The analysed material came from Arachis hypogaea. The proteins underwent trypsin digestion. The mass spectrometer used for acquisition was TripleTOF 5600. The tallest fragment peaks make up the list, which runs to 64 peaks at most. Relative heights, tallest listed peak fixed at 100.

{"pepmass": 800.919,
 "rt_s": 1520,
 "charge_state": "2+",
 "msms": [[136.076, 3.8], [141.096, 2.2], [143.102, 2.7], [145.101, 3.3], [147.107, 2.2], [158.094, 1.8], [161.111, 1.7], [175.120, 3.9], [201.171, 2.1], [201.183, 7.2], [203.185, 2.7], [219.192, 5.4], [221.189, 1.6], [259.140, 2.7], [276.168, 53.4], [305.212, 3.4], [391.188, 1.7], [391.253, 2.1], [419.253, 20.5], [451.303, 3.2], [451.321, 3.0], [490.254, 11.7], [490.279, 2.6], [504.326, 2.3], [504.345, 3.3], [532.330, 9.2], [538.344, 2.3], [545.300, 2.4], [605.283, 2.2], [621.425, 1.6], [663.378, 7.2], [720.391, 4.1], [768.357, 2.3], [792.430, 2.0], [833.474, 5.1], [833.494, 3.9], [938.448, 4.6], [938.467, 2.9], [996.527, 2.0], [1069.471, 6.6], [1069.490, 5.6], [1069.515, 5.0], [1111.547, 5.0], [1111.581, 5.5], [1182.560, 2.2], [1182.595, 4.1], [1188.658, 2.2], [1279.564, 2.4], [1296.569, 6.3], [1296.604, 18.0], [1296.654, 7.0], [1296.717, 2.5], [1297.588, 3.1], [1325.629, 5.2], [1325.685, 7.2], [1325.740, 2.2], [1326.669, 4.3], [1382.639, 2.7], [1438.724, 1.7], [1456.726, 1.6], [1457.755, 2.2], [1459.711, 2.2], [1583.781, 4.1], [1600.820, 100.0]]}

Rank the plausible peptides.
[iTRAQ8plex]-NIMGIYDVDTR
Estimated probability: 99%

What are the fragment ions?
136.076 is imm(Y); 158.094 is y1-NH3; 175.120 is y1; 259.140 is y2-NH3; 276.168 is y2; 305.212 is whole tag; 391.188 is y3; 419.253 is b1; 490.254 is y4; 504.345 is a2; 532.330 is b2; 605.283 is y5; 663.378 is b3; 720.391 is b4; 768.357 is y6; 833.494 is b5; 938.448 is y8; 1069.490 is y9; 1111.581 is b7; 1182.595 is y10; 1325.685 is b9; 1600.820 is precursor

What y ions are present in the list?
y1, y2, y3, y4, y5, y6, y8, y9 and y10.

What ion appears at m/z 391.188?
The signal at m/z 391.188 is annotated y3: the last 3 residues (DTR), charge 1+.

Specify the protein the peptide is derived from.
Carbamoyl phosphate synthase small chain, chloroplastic (Ahy_A10g048554, A0A445B5D2), residues 154 to 164.

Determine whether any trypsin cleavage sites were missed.
No.